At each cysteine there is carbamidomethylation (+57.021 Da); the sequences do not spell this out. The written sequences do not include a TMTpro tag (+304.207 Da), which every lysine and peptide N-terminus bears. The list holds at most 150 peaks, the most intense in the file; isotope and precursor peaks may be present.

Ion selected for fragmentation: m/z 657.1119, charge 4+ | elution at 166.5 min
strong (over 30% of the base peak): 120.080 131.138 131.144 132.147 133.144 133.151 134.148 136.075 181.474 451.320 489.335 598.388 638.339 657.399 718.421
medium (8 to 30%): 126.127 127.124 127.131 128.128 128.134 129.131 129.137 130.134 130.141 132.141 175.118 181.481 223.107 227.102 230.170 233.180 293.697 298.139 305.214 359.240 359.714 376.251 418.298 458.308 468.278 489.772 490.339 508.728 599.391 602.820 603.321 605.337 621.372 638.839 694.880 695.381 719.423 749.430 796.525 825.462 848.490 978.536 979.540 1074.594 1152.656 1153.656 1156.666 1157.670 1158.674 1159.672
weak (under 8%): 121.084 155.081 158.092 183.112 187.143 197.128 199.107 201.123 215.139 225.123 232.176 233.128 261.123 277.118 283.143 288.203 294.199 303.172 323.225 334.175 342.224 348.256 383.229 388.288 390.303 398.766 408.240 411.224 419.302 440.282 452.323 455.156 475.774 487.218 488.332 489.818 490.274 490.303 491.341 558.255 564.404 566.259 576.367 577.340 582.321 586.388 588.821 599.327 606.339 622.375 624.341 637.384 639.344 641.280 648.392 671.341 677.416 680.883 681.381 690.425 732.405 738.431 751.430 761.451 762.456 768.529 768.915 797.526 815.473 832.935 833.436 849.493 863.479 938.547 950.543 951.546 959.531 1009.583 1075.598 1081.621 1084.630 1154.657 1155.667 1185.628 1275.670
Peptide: YHLPYPEAIFEISYFK
Conf.: secure, 99%
PTMs: only the fixed ones
Formula: C117[13C]14H187N21[15N]4O31
Precursor error: +0.3 ppm
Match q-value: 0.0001
Measured neutral mass: 2624.418 Da
What each peak is: 120.080: Imm-F; 121.084: Imm-F isotope; 126.127: reporter ion; 127.124: reporter ion; 127.131: reporter ion; 128.128: reporter ion; 128.134: reporter ion; 129.131: reporter ion; 129.137: reporter ion; 130.134: reporter ion; 130.141: reporter ion; 131.138: reporter ion; 131.144: reporter ion; 132.141: reporter ion; 132.147: reporter ion; 133.144: reporter ion; 133.151: reporter ion; 134.148: reporter ion; 136.075: Imm-Y; 298.139: int. PEA; 303.172: b2++; 305.214: intact tag; 359.714: b3++; 408.240: b4++; 411.224: int. PEAI; 440.282: a1+; 451.320: y1+; 452.323: y1+ isotope; 468.278: b1+; 487.218: int. PYPE; 489.772: b5++; 490.274: b5++ isotope; 558.255: int. PYPEA; 577.340: a2+; 598.388: y2+; 599.391: y2+ isotope; 602.820: b7++; 603.321: b7++ isotope; 605.337: b2+; 606.339: b2+ isotope; 638.339: b8++; 638.839: b8++ isotope; 639.344: b8++ 2nd isotope; 671.341: int. PYPEAI; 690.425: a3+; 694.880: b9++; 695.381: b9++ isotope; 718.421: b3+; 719.423: b3+ isotope; 761.451: y3+; 762.456: y3+ isotope; 815.473: b4+; 832.935: b11++; 833.436: b11++ isotope; 848.490: y4+; 849.493: y4+ isotope; 950.543: a5+; 951.546: a5+ isotope; 978.536: b5+; 979.540: b5+ isotope; 1275.670: b8+
Probably mixed in: ALSTGEK (2+, m/z 657.40): 489.335: b2+; 576.367: b3+; 637.384: y3+; 677.416: b4+; 738.431: y4+; 825.462: y5+; 863.479: b6+; 938.547: y6+

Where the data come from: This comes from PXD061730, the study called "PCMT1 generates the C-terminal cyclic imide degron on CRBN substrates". The study's record names Homo sapiens and Mus musculus. The sample: run type: fraction series; material: hippocampus; tmt channels: wild type and Crbn knockout mice (4 each); fraction: 7. Digested with trypsin. Peptides were fragmented with HCD and the spectra were recorded on Orbitrap Eclipse.